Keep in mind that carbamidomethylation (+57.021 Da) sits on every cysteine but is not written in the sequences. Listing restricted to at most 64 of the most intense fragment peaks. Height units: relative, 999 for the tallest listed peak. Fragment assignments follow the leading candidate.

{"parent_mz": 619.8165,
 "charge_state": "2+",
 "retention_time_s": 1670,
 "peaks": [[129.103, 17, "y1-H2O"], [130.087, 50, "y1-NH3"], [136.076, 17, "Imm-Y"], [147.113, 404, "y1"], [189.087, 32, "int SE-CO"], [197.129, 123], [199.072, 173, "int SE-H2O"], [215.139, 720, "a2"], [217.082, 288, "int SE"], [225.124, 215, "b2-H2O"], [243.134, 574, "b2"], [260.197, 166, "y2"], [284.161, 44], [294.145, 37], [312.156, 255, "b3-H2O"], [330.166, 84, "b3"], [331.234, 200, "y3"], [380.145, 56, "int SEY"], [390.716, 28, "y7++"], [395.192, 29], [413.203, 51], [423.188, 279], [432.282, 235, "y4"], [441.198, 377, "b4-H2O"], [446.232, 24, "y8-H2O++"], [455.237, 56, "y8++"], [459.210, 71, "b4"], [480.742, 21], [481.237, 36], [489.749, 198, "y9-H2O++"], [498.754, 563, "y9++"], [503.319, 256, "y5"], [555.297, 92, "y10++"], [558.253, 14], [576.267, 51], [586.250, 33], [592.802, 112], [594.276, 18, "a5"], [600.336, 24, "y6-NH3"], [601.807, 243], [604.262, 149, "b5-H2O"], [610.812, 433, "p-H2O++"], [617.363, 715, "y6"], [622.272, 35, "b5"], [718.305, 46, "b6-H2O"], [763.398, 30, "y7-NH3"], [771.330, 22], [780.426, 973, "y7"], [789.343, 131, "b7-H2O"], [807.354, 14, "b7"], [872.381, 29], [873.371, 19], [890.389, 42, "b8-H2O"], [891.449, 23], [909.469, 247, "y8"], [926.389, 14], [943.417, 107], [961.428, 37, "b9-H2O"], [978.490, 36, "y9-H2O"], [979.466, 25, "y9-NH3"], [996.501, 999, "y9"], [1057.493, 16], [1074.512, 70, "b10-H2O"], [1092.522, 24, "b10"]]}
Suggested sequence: ELSEYNATAIK - 99%
Modifications: none | Molecular formula: C54H87N13O20 | Precursor error: -0.5 ppm | Share of listed intensity explained: 88% | Neutral mass: 1237.618 Da

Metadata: Fragmentation mode: HCD. Material: synthetic peptides.